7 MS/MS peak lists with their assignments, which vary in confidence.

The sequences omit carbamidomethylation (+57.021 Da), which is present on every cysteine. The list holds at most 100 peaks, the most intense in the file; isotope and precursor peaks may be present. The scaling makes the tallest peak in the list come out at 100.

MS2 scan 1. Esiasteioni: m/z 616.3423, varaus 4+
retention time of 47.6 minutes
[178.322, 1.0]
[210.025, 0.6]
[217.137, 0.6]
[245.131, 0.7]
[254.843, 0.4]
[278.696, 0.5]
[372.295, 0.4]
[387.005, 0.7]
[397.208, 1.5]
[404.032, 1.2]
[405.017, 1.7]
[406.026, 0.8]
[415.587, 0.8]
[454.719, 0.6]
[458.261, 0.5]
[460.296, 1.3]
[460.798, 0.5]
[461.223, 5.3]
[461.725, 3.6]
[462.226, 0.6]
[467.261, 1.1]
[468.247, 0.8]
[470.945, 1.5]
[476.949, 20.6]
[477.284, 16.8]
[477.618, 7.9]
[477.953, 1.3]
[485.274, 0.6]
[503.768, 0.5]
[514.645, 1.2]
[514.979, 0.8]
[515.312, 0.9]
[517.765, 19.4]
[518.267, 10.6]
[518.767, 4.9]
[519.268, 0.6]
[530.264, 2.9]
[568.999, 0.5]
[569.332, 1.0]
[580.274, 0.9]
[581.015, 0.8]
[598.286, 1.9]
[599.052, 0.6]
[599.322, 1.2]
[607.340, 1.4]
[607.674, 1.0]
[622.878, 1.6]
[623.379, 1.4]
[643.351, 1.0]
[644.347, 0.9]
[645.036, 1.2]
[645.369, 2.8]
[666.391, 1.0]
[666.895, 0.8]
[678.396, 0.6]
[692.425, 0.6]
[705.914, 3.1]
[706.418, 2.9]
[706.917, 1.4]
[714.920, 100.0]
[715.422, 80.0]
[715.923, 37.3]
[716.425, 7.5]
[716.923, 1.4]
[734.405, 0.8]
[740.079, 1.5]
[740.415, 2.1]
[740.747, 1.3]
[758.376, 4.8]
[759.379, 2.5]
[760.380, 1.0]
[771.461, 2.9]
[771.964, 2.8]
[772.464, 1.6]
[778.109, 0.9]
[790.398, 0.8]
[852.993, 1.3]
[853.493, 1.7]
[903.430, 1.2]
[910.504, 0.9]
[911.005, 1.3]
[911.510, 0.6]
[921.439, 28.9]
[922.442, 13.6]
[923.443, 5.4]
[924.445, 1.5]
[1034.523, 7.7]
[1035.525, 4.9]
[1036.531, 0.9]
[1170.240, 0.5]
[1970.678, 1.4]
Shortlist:
1. MLDAVIDYLPSPLDVKPIIGHR (0.90)
Modified residues: none | Formula: C113H184N28O31S | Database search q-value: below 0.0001
Fragment matches:
mz,ion
217.137,a2
245.131,b2
415.587,y11^3
460.296,y8^2
460.798,y8^2 isotope
476.949,y13^3
477.284,y13^3 isotope
477.618,y13^3 2nd isotope
477.953,y13^3 3rd isotope
514.645,y14^3
514.979,y14^3 isotope
515.312,y14^3 2nd isotope
530.264,b5
568.999,y15^3
569.332,y15^3 isotope
607.340,y16^3
607.674,y16^3 isotope
622.878,y11^2
623.379,y11^2 isotope
643.351,b6
645.036,y17^3
645.369,y17^3 isotope
666.391,y12^2
666.895,y12^2 isotope
692.425,y6
705.914,y13-H2O^2
706.418,y13-H2O^2 isotope
706.917,y13-H2O^2 2nd isotope
714.920,y13^2
715.422,y13^2 isotope
715.923,y13^2 2nd isotope
716.425,y13^2 3rd isotope
740.079,y20^3
740.415,y20^3 isotope
740.747,y20^3 2nd isotope
758.376,b7
759.379,b7 isotope
760.380,b7 2nd isotope
771.461,y14^2
771.964,y14^2 isotope
772.464,y14^2 2nd isotope
852.993,y15^2
853.493,y15^2 isotope
903.430,b8-H2O
910.504,y16^2
911.005,y16^2 isotope
911.510,y16^2 2nd isotope
921.439,b8
922.442,b8 isotope
923.443,b8 2nd isotope
924.445,b8 3rd isotope
1034.523,b9
1035.525,b9 isotope
1036.531,b9 2nd isotope

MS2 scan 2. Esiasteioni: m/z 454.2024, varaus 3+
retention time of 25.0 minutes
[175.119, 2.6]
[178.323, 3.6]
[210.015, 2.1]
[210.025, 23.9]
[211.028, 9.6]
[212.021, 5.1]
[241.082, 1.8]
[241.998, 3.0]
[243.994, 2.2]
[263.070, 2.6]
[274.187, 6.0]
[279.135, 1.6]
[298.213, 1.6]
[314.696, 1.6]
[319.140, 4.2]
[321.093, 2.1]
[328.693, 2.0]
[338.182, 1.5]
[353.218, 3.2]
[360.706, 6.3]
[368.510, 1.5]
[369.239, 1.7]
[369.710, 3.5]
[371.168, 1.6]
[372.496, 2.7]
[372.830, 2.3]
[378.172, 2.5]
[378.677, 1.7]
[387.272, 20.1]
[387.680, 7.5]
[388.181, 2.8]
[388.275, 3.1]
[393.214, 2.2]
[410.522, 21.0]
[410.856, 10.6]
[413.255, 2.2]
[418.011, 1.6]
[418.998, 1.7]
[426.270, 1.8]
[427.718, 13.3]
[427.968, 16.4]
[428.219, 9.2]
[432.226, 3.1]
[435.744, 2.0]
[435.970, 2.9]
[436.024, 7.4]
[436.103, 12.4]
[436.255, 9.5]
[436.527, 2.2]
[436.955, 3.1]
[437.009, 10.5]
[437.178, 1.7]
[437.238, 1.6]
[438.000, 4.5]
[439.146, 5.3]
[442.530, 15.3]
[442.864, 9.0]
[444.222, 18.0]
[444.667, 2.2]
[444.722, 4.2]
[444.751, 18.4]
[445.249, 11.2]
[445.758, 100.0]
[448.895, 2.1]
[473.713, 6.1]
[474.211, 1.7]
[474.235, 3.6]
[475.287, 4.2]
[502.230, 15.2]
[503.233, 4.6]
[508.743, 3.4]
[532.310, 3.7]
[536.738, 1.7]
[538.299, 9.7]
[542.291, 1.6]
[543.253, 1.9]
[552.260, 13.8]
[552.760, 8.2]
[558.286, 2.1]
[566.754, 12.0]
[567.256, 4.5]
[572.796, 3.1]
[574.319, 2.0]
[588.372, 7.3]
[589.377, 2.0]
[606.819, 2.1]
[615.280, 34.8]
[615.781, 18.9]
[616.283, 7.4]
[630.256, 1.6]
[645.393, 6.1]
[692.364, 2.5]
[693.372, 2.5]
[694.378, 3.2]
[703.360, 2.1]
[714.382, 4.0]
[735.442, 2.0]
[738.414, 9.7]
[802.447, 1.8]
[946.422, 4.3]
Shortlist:
1. MPWPMYHNER (0.90)
Modified residues: none | Formula: C61H85N17O15S2 | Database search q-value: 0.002
Fragment matches:
mz,ion
175.119,y1
378.172,y8^3
410.522,y9^3
410.856,y9^3 isotope
473.713,y7^2
474.211,y7^2 isotope
566.754,y8^2
567.256,y8^2 isotope
615.280,y9^2
615.781,y9^2 isotope
616.283,y9^2 2nd isotope
946.422,y7

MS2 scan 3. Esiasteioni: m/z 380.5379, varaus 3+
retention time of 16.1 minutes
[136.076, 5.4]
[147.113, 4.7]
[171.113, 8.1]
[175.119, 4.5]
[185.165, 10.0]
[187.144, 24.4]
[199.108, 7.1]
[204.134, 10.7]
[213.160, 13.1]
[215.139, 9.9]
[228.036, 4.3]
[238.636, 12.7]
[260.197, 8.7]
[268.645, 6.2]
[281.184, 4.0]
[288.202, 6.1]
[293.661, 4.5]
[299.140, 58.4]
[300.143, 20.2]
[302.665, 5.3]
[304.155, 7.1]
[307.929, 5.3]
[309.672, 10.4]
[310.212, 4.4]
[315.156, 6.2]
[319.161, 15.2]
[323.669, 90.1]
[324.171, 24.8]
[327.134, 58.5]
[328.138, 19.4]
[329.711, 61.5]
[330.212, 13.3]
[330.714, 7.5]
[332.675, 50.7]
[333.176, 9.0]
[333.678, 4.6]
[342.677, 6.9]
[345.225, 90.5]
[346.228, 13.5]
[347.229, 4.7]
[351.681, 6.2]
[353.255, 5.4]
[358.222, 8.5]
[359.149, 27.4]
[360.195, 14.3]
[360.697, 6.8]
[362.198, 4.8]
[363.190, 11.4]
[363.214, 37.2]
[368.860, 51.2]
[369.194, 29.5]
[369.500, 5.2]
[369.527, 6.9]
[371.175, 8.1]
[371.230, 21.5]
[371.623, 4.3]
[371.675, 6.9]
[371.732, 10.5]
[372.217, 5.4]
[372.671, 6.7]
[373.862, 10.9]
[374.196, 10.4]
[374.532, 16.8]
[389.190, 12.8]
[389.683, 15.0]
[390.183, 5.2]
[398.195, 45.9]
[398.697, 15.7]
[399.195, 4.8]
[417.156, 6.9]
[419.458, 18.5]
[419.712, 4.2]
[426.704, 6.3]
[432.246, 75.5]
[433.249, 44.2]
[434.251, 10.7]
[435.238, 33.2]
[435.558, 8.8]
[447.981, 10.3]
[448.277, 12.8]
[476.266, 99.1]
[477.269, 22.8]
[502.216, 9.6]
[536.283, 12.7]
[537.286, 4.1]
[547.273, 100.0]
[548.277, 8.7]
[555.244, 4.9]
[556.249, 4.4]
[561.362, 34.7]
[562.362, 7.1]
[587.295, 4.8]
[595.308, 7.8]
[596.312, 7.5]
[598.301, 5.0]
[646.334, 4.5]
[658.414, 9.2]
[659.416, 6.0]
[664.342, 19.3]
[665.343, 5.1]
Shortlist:
1. IHTPSQMGIR (0.98)
Modified residues: none | Formula: C48H82N16O14S | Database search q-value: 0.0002 | Protein match: Cell division protein FtsA (ftsA, P63764) | Position in protein: 346-355
Fragment matches:
mz,ion
175.119,y1
238.636,y4^2
268.645,b5^2
288.202,y2
302.665,y5^2
323.669,b6-H2O^2
324.171,b6-H2O^2 isotope
332.675,b6^2
333.176,b6^2 isotope
333.678,b6^2 2nd isotope
345.225,y3
346.228,y3 isotope
347.229,y3 2nd isotope
374.532,parent-H2O^3
389.190,b7-H2O^2
389.683,b7-NH3^2
390.183,b7-NH3^2 isotope
398.195,b7^2
398.697,b7^2 isotope
399.195,b7^2 2nd isotope
426.704,b8^2
476.266,y4
477.269,y4 isotope
536.283,b5
537.286,b5 isotope
587.295,y5-NH3
646.334,b6-H2O
664.342,b6
665.343,b6 isotope

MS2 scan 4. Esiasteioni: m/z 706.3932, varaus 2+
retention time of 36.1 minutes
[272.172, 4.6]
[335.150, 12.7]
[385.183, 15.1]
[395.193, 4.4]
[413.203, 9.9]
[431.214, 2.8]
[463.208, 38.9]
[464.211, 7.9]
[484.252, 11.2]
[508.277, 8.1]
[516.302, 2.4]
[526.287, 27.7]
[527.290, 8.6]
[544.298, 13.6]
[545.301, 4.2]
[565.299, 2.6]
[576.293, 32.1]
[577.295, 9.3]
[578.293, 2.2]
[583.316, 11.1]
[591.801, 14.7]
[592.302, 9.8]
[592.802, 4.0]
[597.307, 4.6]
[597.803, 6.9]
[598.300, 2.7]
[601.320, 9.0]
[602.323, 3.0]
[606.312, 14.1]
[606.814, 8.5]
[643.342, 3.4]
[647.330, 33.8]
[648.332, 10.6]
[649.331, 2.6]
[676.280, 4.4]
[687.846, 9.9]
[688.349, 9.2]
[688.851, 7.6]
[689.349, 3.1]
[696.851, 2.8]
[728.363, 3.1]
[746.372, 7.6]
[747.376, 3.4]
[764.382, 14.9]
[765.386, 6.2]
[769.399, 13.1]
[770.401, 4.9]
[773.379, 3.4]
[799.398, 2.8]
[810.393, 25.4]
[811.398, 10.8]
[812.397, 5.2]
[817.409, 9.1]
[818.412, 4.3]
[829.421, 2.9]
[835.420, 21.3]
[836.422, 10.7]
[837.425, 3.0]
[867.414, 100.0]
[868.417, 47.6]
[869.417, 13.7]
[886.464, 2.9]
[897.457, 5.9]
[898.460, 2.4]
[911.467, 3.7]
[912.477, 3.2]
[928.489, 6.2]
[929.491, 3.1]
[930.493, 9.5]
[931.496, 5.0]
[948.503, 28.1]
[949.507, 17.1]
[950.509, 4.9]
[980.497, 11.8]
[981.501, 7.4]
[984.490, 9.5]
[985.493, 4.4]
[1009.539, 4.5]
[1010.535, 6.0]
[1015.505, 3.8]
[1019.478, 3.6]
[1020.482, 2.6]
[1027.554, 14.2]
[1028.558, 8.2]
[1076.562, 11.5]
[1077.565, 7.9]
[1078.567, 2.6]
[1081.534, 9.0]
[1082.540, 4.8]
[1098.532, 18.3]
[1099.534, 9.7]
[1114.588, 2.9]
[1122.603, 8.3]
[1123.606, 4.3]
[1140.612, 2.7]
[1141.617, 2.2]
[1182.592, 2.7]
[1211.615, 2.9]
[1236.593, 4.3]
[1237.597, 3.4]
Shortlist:
1. IAVIEIDEGSIPR (0.90)
Modified residues: none | Formula: C62H106N16O21 | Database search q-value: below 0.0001 | Protein match: Lipid II isoglutaminyl synthase (glutamine-hydrolyzing) subunit MurT (murT, A0A0H3JUU7) | Position in protein: 104-116
Fragment matches:
mz,ion
272.172,y2
773.379,y7
886.464,y8
1015.505,y9
1122.603,b11-H2O
1123.606,b11-H2O isotope
1140.612,b11
1141.617,b11 isotope

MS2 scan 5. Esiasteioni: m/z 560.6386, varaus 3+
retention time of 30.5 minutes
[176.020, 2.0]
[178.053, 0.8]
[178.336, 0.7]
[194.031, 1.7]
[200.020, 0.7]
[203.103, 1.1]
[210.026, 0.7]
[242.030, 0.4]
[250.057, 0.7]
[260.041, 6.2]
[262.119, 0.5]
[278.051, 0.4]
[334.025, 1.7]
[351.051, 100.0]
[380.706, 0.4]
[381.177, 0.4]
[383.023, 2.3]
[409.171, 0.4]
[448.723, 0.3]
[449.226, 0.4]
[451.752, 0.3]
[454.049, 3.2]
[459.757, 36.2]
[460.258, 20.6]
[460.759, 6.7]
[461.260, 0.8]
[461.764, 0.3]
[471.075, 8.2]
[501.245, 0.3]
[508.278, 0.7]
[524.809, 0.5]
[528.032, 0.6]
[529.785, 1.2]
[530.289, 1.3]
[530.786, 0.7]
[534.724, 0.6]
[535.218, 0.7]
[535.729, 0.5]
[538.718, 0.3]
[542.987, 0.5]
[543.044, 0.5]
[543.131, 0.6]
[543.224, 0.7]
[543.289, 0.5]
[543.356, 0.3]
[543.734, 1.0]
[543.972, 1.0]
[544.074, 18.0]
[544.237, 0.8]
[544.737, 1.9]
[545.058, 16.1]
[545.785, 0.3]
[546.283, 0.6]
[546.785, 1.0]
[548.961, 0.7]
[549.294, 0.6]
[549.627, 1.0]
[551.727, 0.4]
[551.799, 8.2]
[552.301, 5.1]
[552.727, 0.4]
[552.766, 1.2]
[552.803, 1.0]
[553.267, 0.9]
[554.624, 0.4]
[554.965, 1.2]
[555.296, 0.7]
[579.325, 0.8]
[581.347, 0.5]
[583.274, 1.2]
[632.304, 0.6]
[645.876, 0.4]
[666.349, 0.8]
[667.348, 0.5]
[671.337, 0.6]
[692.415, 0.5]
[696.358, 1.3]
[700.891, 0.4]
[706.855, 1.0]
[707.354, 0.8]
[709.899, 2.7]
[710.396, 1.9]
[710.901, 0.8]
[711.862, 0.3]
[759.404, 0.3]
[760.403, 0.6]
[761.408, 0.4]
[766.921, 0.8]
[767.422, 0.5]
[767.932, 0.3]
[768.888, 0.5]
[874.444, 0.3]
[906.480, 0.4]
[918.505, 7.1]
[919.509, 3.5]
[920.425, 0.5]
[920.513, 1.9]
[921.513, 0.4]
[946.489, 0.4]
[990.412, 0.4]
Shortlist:
1. FNEQLKPLTADYLK (0.60)
2. something unlisted (0.40)
Fragment matches:
mz,ion
262.119,b2
380.706,b6^2
451.752,y8-H2O^2
524.809,y9^2
554.624,parent-H2O^3
554.965,parent-NH3^3
555.296,parent-NH3^3 isotope
581.347,y10^2
632.304,b5
700.891,y12-H2O^2
709.899,y12^2
710.396,y12^2 isotope
710.901,y12^2 2nd isotope
760.403,b6
761.408,b6 isotope
766.921,y13^2
767.422,y13^2 isotope

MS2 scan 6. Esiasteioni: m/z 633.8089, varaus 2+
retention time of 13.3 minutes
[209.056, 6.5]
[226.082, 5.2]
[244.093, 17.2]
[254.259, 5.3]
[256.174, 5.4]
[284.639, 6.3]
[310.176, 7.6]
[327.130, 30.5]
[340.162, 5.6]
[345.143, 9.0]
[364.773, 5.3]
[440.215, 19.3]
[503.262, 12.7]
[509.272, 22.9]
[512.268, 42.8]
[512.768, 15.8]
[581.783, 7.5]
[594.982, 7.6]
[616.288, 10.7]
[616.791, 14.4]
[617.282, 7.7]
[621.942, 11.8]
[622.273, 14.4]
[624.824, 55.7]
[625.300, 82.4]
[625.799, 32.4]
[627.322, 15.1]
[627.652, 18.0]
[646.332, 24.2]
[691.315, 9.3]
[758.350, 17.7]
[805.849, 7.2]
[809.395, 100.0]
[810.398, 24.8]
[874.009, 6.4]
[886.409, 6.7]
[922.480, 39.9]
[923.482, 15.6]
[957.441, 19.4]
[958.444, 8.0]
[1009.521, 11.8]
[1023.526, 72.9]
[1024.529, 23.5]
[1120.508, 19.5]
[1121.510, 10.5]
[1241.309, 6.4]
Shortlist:
1. NETIYHQAYK (0.99)
Modified residues: none | Formula: C57H83N15O18 | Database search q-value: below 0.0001
Fragment matches:
mz,ion
226.082,b2-H2O
244.093,b2
310.176,y2
327.130,b3-H2O
345.143,b3
440.215,b4-H2O
503.262,y8-H2O^2
509.272,y4
512.268,y8^2
512.768,y8^2 isotope
625.300,parent-NH3^2
625.799,parent-NH3^2 isotope
646.332,y5
758.350,b6
809.395,y6
810.398,y6 isotope
886.409,b7
922.480,y7
923.482,y7 isotope
957.441,b8
958.444,b8 isotope
1023.526,y8
1024.529,y8 isotope
1120.508,b9
1121.510,b9 isotope

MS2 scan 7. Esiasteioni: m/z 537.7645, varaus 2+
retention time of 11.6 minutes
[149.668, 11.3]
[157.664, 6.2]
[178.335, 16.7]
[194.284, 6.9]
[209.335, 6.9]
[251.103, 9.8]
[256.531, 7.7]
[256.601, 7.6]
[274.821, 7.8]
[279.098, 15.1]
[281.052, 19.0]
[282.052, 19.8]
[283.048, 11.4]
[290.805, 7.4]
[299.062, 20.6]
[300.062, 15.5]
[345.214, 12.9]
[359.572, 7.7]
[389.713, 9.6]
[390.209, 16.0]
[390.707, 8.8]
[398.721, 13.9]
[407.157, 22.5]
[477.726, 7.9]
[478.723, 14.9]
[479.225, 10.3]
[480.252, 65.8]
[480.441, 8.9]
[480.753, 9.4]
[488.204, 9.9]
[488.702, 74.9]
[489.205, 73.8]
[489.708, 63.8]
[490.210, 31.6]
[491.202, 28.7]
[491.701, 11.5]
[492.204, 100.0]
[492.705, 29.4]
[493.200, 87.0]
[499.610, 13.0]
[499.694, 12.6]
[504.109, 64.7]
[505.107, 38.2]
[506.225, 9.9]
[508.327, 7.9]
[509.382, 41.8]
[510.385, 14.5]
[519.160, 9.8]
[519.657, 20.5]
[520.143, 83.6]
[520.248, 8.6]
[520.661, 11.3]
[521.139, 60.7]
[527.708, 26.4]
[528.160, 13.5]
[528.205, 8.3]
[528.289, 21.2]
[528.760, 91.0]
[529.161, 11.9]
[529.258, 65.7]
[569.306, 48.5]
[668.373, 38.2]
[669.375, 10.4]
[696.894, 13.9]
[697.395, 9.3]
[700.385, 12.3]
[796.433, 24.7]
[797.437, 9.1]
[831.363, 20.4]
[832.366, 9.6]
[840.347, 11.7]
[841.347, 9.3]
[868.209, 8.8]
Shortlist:
1. DYQVSHTPK (0.99)
Modified residues: none | Formula: C47H71N13O16 | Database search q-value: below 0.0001
Fragment matches:
mz,ion
251.103,a2
279.098,b2
345.214,y3
389.713,y7-H2O^2
390.209,y7-NH3^2
390.707,y7-NH3^2 isotope
398.721,y7^2
407.157,b3
480.252,y8^2
480.753,y8^2 isotope
506.225,b4
528.760,parent-H2O^2
529.258,parent-H2O^2 isotope
569.306,y5
668.373,y6
669.375,y6 isotope
796.433,y7
797.437,y7 isotope
831.363,b7
832.366,b7 isotope

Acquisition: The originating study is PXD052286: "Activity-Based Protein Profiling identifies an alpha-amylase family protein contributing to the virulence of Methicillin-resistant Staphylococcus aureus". Source species: Staphylococcus aureus. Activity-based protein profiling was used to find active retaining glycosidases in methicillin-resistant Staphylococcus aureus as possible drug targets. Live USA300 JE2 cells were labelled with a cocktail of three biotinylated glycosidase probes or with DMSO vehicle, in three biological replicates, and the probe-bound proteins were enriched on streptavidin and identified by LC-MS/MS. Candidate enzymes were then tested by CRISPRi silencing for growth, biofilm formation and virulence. Proteolytic enzyme: trypsin. Instrument used: LTQ Orbitrap. Fragmentation used: CID.